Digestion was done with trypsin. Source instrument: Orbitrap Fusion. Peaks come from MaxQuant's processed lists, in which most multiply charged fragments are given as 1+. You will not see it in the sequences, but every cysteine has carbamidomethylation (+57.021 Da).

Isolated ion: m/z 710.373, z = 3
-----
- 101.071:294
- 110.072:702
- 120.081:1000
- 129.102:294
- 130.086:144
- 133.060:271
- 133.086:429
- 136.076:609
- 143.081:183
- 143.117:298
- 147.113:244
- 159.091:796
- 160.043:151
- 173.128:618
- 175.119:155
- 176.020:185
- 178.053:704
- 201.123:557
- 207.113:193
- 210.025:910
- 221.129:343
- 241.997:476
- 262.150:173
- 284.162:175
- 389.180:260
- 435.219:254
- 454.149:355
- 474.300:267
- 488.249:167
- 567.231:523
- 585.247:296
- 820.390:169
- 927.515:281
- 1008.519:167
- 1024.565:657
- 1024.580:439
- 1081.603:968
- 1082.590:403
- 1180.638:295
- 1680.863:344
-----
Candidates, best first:
1) LSTFAYEHVGPPEQVIVSR | near certain
Theoretical neutral mass: 2128.0953 Da
Share of listed intensity explained: 43%
Bond coverage: 9 of 18
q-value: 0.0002
Observed mass: 2128.097 Da
Order taken from the database: T3-F4, A5-V9, P12-V15, I16-V17
Ions assigned:
101.071 imm. Q
110.072 imm. H
120.081 imm. F
136.076 imm. Y
173.128 a2
175.119 y1
201.123 b2
262.150 y2
284.162 b3-H2O
474.300 y4
927.515 y8
1008.519 y18²⁺
1024.580 y9
1081.603 y10
1680.863 y15